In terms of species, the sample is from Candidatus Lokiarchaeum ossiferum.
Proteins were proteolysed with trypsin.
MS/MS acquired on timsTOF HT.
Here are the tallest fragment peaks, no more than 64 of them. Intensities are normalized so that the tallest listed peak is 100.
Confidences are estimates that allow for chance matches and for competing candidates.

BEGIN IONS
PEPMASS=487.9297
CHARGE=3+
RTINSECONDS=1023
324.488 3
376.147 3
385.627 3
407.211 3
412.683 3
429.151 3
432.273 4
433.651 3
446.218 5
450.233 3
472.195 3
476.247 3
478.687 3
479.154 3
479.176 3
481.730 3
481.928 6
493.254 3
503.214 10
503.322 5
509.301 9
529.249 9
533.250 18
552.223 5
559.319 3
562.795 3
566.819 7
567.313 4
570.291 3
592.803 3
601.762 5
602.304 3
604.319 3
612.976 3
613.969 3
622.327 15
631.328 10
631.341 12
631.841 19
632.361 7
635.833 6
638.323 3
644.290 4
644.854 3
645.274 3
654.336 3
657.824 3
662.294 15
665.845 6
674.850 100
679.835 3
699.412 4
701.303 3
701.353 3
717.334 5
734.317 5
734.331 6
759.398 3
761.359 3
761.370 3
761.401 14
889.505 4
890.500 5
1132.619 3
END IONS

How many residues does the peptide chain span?
13 residues long.

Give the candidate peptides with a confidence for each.
LSEDKKEEATALK (near certain)

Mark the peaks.
mz,ion
407.211,b7-NH3 2+
432.273,y4
450.233,y12 3+
481.928,parent-H2O 3+
503.322,y5
509.301,y9 2+
566.819,y10 2+
592.803,b11-H2O 2+
622.327,y11-H2O 2+
631.341,y11 2+
632.361,y6
665.845,y12-H2O 2+
674.850,y12 2+
761.401,y7
889.505,y8
890.500,y8 M+1
1132.619,y10